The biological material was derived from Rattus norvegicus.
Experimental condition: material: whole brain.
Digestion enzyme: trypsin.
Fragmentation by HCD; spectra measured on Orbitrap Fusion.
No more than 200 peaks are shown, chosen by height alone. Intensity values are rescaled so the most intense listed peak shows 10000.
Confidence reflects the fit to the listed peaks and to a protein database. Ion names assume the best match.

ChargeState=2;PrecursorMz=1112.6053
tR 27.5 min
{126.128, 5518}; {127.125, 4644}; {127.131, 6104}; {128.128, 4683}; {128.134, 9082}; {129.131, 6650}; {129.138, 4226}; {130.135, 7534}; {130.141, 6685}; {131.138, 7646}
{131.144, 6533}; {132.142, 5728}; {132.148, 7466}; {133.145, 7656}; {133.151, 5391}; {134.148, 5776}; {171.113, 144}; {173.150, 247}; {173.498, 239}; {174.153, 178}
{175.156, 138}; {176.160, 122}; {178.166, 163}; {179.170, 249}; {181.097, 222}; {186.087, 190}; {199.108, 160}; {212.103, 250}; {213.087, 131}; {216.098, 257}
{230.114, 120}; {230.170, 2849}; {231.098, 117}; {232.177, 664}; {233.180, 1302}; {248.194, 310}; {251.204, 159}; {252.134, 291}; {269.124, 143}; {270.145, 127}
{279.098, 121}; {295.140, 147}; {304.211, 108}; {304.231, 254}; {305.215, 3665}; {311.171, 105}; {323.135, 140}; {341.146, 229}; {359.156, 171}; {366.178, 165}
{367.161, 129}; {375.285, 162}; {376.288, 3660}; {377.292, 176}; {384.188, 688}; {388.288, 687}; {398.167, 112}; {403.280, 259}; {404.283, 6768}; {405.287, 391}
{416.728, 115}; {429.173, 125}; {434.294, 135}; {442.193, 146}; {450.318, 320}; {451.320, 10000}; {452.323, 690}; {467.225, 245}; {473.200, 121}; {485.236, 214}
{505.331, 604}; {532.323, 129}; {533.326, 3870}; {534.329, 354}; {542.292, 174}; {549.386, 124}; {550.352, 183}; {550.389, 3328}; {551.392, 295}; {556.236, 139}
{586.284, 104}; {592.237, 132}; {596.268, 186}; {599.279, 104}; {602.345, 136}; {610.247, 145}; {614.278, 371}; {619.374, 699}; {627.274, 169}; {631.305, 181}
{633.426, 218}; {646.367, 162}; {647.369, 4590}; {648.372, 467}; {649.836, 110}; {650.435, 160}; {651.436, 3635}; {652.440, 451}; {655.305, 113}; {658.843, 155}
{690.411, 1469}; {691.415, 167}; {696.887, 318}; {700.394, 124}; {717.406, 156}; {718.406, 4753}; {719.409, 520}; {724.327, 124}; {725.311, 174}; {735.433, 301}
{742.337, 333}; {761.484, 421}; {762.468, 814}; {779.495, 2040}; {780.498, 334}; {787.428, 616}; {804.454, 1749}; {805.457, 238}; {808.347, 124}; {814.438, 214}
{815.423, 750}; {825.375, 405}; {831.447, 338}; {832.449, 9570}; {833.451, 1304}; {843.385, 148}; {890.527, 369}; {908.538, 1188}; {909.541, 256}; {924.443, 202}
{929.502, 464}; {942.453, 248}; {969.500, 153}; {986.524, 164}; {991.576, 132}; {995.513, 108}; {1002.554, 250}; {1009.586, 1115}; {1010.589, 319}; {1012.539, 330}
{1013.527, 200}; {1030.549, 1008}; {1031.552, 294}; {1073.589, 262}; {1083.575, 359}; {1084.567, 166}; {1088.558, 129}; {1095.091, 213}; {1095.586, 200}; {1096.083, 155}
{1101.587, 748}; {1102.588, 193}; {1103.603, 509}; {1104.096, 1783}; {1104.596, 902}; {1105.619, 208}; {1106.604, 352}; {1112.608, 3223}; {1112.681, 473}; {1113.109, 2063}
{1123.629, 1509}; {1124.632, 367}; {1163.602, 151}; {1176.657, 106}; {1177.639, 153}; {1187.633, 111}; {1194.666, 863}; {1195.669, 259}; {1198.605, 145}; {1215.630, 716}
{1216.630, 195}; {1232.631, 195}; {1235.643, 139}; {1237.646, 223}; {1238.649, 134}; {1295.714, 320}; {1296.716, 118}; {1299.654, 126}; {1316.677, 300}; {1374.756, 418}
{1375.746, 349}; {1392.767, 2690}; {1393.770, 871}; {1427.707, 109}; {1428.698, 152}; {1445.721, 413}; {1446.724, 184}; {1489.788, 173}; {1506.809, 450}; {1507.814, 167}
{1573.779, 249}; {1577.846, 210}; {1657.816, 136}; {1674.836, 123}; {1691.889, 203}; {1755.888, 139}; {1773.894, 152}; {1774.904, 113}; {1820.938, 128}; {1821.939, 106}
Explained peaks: 451.320 = y1 | 550.389 = y2 | 651.436 = y3 | 779.495 = y4 | 908.538 = y5 | 1009.586 = y6 | 1123.629 = y7 | 1194.666 = y8 | 1295.714 = y9 | 1392.767 = y10 | 696.887 = y10²⁺ | 1506.809 = y11 | 1577.846 = y12 | 1691.889 = y13 | 1820.938 = y14 | 404.283 = b1 | 533.326 = b2 | 647.369 = b3 | 718.406 = b4 | 832.449 = b5 | 929.502 = b6 | 1030.549 = b7 | 1101.587 = b8 | 1215.630 = b9 | 1316.677 = b10 | 1445.721 = b11 | 1573.779 = b12 | 1674.836 = b13 | 1773.894 = b14 | 434.294 = y1-NH3 | 633.426 = y3-H2O | 761.484 = y4-H2O | 762.468 = y4-NH3 | 890.527 = y5-H2O | 991.576 = y6-H2O | 1105.619 = y7-H2O | 1106.604 = y7-NH3 | 1176.657 = y8-H2O | 1177.639 = y8-NH3 | 1374.756 = y10-H2O | 1489.788 = y11-NH3 | 700.394 = b4-H2O | 814.438 = b5-H2O | 815.423 = b5-NH3 | 1012.539 = b7-H2O | 1013.527 = b7-NH3 | 1083.575 = b8-H2O | 1198.605 = b9-NH3 | 1299.654 = b10-NH3 | 1427.707 = b11-H2O | 1428.698 = b11-NH3 | 1755.888 = b14-H2O | 376.288 = a1 | 505.331 = a2 | 619.374 = a3 | 690.411 = a4 | 804.454 = a5 | 1002.554 = a7 | 1073.589 = a8 | 1187.633 = a9 | 1103.603 = prec-H2O²⁺ | 1104.096 = prec-NH3²⁺ | 1112.608 = prec²⁺ | 171.113 = internal-PT-CO | 181.097 = internal-PT-H2O | 186.087 = internal-NA | 199.108 = internal-PT | 212.103 = internal-NP | 213.087 = internal-TE-H2O | 216.098 = internal-NT | 230.114 = internal-QT | 231.098 = internal-TE | 252.134 = internal-PTA-H2O | 270.145 = internal-PTA | 341.146 = internal-TEQ-H2O | 359.156 = internal-TEQ | 384.188 = internal-ANPT | 429.173 = internal-ENAN | 473.200 = internal-NTEQ | 485.236 = internal-PTANT | 614.278 = internal-PTANTE | 305.215 = intact tag | 126.128 = reporter | 127.125 = reporter | 127.131 = reporter | 128.128 = reporter | 128.134 = reporter | 129.131 = reporter | 129.138 = reporter | 130.135 = reporter | 130.141 = reporter | 131.138 = reporter | 131.144 = reporter | 132.142 = reporter | 132.148 = reporter | 133.145 = reporter | 133.151 = reporter | 134.148 = reporter | 377.292 = a1 M+1 | 405.287 = b1 M+1 | 452.323 = y1 M+1 | 534.329 = b2 M+1 | 551.392 = y2 M+1 | 648.372 = b3 M+1 | 652.440 = y3 M+1 | 691.415 = a4 M+1 | 719.409 = b4 M+1 | 780.498 = y4 M+1 | 805.457 = a5 M+1 | 833.451 = b5 M+1 | 909.541 = y5 M+1 | 1010.589 = y6 M+1 | 1031.552 = b7 M+1 | 1102.588 = b8 M+1 | 1104.596 = prec-NH3²⁺ M+1 | 1113.109 = prec²⁺ M+1 | 1124.632 = y7 M+1 | 1195.669 = y8 M+1 | 1216.630 = b9 M+1 | 1296.716 = y9 M+1 | 1393.770 = y10 M+1 | 1446.724 = b11 M+1 | 1507.814 = y11 M+1 | 1774.904 = b14 M+1 | 1821.939 = y14 M+1
Proposed peptide: [+304.2071]-VENANPTANTEQTVK[+304.2071]
P(correct): 99%
Monoisotopic mass: 2223.1992 Da | Error: -1.4 ppm | Cleavages seen: 14 of 14 | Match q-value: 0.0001